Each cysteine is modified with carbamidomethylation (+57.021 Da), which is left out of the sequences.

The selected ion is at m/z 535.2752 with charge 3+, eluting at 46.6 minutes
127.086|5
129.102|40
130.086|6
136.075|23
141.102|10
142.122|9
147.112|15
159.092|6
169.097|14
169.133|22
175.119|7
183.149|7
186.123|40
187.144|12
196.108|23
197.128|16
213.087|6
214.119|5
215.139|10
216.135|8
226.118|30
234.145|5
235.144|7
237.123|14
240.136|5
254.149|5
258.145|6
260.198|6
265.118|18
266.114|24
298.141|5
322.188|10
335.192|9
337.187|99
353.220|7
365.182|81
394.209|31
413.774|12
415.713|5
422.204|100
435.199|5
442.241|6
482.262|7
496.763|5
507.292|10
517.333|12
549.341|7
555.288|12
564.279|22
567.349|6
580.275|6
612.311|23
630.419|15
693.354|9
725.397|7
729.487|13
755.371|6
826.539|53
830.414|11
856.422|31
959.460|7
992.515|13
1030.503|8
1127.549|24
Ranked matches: {"ITYVPAEHLEEFR": "99%"}
Formula: C74H110N18O22; Calculated monoisotopic mass: 1602.8042 Da; Mass error: -0.3 ppm; Matched intensity: 19%; Bond coverage: 10 of 12; Measured neutral mass: 1602.804 Da; Order not fixed by the main ion series: I1-T2, Y3-V4
Peak assignments:
  175.119 y1
  322.188 y2
  226.118 y3^2
  580.275 y4
  693.354 y5
  830.414 y6
  415.713 y6^2
  959.460 y7
  1030.503 y8
  1127.549 y9
  564.279 y9^2
  215.139 b2
  197.128 b2-H2O
  187.144 a2
  136.075 imm Y

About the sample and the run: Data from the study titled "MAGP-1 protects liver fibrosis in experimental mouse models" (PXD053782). The origin of the sample is Mus musculus. Sample details: material: liver extracellular matrix scaffold; genotype: wild type (Mfap2+/+ littermate); treatment: carbon tetrachloride (CCl4) injection; time: 8 weeks of CCl4; extract: decellularized insoluble matrix, in-solution digest. Digested with trypsin. The spectra come from LTQ Orbitrap Elite, and fragmentation was by HCD.